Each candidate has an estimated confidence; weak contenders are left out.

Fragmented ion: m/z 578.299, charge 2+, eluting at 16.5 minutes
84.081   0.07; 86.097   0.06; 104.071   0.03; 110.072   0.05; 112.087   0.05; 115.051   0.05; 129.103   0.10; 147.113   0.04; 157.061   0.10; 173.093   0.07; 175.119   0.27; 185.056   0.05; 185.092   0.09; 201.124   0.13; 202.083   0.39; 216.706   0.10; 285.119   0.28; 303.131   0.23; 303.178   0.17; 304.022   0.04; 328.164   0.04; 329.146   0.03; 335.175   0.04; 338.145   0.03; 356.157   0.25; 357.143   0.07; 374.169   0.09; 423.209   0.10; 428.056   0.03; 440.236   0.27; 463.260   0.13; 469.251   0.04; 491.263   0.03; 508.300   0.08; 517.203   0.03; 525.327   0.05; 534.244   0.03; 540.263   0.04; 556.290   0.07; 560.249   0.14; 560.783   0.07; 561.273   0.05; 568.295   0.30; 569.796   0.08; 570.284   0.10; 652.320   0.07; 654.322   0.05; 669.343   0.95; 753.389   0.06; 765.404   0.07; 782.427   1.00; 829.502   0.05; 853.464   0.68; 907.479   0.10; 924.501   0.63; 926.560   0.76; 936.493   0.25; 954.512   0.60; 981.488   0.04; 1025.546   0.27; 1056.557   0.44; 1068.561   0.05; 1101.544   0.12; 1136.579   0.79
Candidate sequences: {"SNTALTQHQR": "firm"}
Modifications: none; Elemental formula: C46H78N18O17; Monoisotopic mass: 1154.5792 Da; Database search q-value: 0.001; Observed mass: 1154.583 Da
Peak labels: 175.119 -> y1 +R, 303.178 -> y2 +Q, 440.236 -> y3 +H, 568.295 -> y4 +Q, 669.343 -> y5 +T, 335.175 -> y5^2+, 782.427 -> y6 +L, 853.464 -> y7 +A, 954.512 -> y8 +T, 1068.561 -> y9 +N, 202.083 -> b2 +SN, 303.131 -> b3 +T, 374.169 -> b4 +A, 423.209 -> y3-NH3, 652.320 -> y5-NH3, 765.404 -> y6-NH3, 936.493 -> y8-H2O, 469.251 -> y8-NH3^2+, 185.056 -> b2-NH3, 285.119 -> b3-H2O, 356.157 -> b4-H2O, 357.143 -> b4-NH3, 570.284 -> b6-H2O, 173.093 -> internal TA, 86.097 -> imm. L/I, 110.072 -> imm. H, 112.087 -> imm. R-NH3

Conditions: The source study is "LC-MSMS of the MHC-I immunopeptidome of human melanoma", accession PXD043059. Organism of origin: Homo sapiens. The sample: extract: MHC class I immunoprecipitated peptides. Prep note: protease digestion skipped. The experiment used orbitrap as its mass spectrometer.